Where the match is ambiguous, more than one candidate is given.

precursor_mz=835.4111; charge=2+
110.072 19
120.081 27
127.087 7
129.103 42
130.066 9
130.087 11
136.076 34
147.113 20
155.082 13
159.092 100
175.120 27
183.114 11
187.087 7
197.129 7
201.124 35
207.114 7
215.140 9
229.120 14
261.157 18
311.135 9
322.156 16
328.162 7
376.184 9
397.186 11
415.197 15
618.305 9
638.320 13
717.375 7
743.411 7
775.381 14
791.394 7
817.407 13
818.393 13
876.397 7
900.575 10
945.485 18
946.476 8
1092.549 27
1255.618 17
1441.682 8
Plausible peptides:
1) EVWYFGLHYVDNK - high, 90%
Modified residues: none | Formula: C81H108N18O21 | Error: +8.4 ppm | Explained intensity: 68% | Backbone bonds with an ion: 9 of 12 | Source protein: Ezrin (EZR, P15311)
Labelled peaks: 110.072 (imm. H); 120.081 (imm. F); 129.103 (y1-H2O); 130.087 (y1-NH3); 136.076 (imm. Y); 147.113 (y1); 159.092 (imm. W); 201.124 (a2); 229.120 (b2); 261.157 (y2); 376.184 (y3); 397.186 (b3-H2O); 415.197 (b3); 638.320 (y5); 775.381 (y6); 945.485 (y8); 1092.549 (y9); 1255.618 (y10); 1441.682 (y11)

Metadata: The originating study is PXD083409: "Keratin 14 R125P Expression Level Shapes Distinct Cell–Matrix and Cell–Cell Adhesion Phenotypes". Sample species: Homo sapiens. Cells grown 72 h, crosslinked with DTBP, lysed in RIPA, cell bodies washed off, adhesion complexes scraped, acetone-precipitated, in-gel trypsin digested; nanoLC-MS/MS (UltiMate 3000, Q Exactive HF, 60 min gradient), Mascot/Scaffold spectral counting. The sample: material: integrin adhesion complexes from keratinocytes; time: 72 h culture; extract: DTBP-crosslinked integrin adhesion complex isolation, in-gel trypsin digestion. Protease used: trypsin. Data acquired on Q Exactive HF.